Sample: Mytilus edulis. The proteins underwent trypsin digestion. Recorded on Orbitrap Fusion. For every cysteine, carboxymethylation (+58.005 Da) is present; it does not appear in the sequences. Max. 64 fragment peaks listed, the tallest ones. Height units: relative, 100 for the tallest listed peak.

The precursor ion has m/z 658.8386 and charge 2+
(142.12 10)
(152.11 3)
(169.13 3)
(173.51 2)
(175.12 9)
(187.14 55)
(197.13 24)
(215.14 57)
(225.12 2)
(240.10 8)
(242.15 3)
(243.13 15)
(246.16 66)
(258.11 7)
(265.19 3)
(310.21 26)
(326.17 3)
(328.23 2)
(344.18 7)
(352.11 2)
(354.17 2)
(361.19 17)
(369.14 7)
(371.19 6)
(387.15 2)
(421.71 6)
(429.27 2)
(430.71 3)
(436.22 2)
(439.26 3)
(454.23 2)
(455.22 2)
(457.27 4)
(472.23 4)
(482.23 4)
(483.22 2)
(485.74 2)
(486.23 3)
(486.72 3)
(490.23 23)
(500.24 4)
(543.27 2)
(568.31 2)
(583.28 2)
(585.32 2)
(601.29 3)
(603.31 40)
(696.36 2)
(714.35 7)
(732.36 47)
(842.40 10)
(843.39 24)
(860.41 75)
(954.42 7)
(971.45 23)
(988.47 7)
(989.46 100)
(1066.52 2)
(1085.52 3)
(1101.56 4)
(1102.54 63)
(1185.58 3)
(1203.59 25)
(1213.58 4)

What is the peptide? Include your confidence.
* ITIQ[Deamidated]QELEDAR (99%)

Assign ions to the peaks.
y1: 175.12
a2: 187.14
b2-H2O: 197.13
b2: 215.14
IQ[Deamidated] internal: 243.13
y2: 246.16
Q[Deamidated]Q internal: 258.11
b3-H2O: 310.21
TIQ[Deamidated]-H2O internal: 326.17
b3: 328.23
TIQ[Deamidated] internal: 344.18
y3: 361.19
Q[Deamidated]QE-H2O internal: 369.14
IQ[Deamidated]Q internal: 371.19
Q[Deamidated]QE internal: 387.15
y7-H2O 2+: 421.71
a4: 429.27
y7 2+: 430.71
b4-H2O: 439.26
b4: 457.27
y8-H2O 2+: 486.23
y8-NH3 2+: 486.72
y4: 490.23
IQ[Deamidated]QE internal: 500.24
b5-NH3: 568.31
b5: 585.32
y5: 603.31
b6-H2O: 696.36
y6-H2O: 714.35
y6: 732.36
y7-H2O: 842.40
y7-NH3: 843.39
y7: 860.41
y8-H2O: 971.45
y8: 989.46
y9-NH3: 1085.52
y9: 1102.54
y10-H2O: 1185.58
y10: 1203.59